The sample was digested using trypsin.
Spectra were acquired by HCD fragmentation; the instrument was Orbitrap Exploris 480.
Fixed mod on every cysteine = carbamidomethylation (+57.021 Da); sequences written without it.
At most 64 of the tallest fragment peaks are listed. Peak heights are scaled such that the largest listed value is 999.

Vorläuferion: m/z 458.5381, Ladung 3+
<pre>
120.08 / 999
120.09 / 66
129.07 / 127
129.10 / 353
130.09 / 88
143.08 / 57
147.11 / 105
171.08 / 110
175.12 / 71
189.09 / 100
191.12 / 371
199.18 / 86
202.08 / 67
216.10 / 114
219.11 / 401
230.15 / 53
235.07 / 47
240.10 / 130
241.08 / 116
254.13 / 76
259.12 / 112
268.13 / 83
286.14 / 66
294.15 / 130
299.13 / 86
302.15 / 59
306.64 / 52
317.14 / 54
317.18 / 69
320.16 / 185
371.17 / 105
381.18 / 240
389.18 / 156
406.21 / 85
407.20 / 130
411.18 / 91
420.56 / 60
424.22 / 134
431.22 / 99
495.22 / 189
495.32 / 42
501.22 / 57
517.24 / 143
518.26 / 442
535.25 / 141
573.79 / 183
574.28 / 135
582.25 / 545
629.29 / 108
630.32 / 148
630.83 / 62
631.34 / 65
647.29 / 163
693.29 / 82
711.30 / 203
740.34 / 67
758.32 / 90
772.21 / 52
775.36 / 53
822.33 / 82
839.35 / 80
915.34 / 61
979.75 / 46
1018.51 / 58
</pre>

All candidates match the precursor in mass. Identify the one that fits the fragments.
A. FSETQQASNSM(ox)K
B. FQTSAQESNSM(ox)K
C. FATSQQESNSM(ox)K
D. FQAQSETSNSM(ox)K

C fits best. Per candidate, the matched b and y ions number 5 for A, 8 for B, 10 for C and 5 for D.

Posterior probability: 0.99
Explained peaks: {"imm F": 120.08, "y1-H2O+": 129.10, "y1-NH3+": 130.09, "y1+": 147.11, "internal-TS-H2O": 171.08, "internal-TS": 189.09, "a2+": 191.12, "internal-SN": 202.08, "internal-SQ": 216.10, "b2+": 219.11, "y2-CH4SO+": 230.15, "internal-SM(ox)": 235.07, "y2+": 294.15, "b3-H2O+": 302.15, "y3-CH4SO+": 317.18, "b3+": 320.16, "y3+": 381.18, "b4-H2O+": 389.18, "y7-H2O++": 411.18, "y4-CH4SO+": 431.22, "y4+": 495.22, "b5-H2O+": 517.24, "y5-CH4SO+": 518.26, "b5+": 535.25, "y5+": 582.25, "y6-CH4SO+": 647.29, "y6-H2O+": 693.29, "y6+": 711.30, "y7-CH4SO+": 775.36, "y7-NH3+": 822.33, "y7+": 839.35}